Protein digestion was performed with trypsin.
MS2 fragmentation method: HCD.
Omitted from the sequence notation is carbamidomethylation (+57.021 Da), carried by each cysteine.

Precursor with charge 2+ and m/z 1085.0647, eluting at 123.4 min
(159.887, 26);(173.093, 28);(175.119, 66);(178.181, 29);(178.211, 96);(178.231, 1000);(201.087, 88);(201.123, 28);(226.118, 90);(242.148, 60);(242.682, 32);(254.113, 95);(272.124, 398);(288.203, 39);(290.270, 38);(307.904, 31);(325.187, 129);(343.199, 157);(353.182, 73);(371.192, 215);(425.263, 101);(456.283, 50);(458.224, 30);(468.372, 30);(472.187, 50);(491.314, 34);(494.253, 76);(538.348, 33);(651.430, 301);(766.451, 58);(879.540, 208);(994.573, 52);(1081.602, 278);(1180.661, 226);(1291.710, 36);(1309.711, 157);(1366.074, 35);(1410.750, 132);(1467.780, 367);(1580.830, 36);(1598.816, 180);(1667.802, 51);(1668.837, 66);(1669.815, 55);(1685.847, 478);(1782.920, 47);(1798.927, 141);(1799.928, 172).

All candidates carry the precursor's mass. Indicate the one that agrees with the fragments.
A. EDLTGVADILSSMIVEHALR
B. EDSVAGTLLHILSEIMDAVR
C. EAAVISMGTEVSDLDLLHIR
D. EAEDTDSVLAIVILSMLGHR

C; EAAVISMGTEVSDLDLLHIR. Matched b and y ion counts: 2 for A, 1 for B, 19 for C and 2 for D.

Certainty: near certain, 99%
Identified fragments: {"173.093": "a2", "175.119": "y1", "201.087": "b2", "201.123": "internal IS", "242.148": "internal AAV", "254.113": "b3-H2O", "272.124": "b3", "288.203": "y2", "343.199": "a4", "353.182": "b4-H2O", "371.192": "b4", "425.263": "y3", "538.348": "y4", "651.430": "y5", "766.451": "y6", "879.540": "y7", "994.573": "y8", "1081.602": "y9", "1180.661": "y10", "1291.710": "y11-H2O", "1309.711": "y11", "1410.750": "y12", "1467.780": "y13", "1580.830": "y14-H2O", "1598.816": "y14", "1668.837": "y15-NH3", "1685.847": "y15", "1798.927": "y16", "1799.928": "y16 isotope"}